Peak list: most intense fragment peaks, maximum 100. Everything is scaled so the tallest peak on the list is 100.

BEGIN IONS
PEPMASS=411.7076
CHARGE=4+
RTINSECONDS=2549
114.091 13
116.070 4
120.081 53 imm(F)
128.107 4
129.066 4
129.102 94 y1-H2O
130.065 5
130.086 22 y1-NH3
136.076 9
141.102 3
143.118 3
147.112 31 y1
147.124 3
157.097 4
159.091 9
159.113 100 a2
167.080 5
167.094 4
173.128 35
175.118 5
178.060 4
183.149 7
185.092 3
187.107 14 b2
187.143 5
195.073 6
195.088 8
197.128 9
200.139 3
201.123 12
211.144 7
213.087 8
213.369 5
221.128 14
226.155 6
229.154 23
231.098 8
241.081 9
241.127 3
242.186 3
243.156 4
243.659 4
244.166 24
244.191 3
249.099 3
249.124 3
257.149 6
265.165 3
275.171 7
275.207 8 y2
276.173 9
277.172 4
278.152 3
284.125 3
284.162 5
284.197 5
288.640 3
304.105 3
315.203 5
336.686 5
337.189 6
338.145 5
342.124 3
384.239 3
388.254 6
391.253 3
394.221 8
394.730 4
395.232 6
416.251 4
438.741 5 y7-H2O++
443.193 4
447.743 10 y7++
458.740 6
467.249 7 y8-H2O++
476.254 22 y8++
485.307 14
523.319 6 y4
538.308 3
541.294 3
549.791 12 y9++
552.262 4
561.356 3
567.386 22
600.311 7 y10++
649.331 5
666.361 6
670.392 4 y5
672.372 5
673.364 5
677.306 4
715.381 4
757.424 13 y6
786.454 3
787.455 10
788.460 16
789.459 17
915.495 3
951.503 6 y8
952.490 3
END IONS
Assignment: SVEETFGHSFTFKK - high
Mods: none
Formula: C76H110N18O23
Calculated mass: 1642.7991 Da
Error: +1.3 ppm
Matched intensity: 43%
Neutral mass: 1642.801 Da

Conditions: Sample source (organism): Maribacter sp. MAR_2009_72. Proteolysis: trypsin. The peptide ions were fragmented by HCD; the mass spectrometer was Q Exactive HF.